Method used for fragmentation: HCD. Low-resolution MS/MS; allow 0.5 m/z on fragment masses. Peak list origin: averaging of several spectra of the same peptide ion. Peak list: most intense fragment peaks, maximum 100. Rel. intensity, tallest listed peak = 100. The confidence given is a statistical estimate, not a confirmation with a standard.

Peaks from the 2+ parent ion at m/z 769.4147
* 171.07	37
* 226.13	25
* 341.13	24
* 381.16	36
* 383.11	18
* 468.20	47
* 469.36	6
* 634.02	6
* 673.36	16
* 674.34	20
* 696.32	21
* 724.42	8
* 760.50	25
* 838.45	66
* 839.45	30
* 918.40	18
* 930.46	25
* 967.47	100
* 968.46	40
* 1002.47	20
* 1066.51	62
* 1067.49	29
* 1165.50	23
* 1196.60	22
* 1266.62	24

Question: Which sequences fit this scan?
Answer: IGTAEVESALVSHPK (high, 99%)

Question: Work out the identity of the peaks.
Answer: 171.07 (b2+); 226.13 (y2-H2O+); 381.16 (y3+); 468.20 (y4+); 469.36 (y4+ 13C); 634.02 (y12++); 696.32 (b14++); 760.50 (p-H2O++); 838.45 (y8+); 839.45 (y8+ 13C); 967.47 (y9+); 968.46 (y9+ 13C); 1066.51 (y10+); 1067.49 (y10+ 13C); 1266.62 (y12+)

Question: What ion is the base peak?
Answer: The peak at m/z 967.47 is y9+: the last 9 residues (ESALVSHPK), charge 1+.

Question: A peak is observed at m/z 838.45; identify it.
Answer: m/z 838.45 is y8+: the last 8 residues (SALVSHPK), charge 1+.

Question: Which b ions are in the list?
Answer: b2 and b14.

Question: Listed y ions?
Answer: y3, y4, y8, y9, y10 and y12.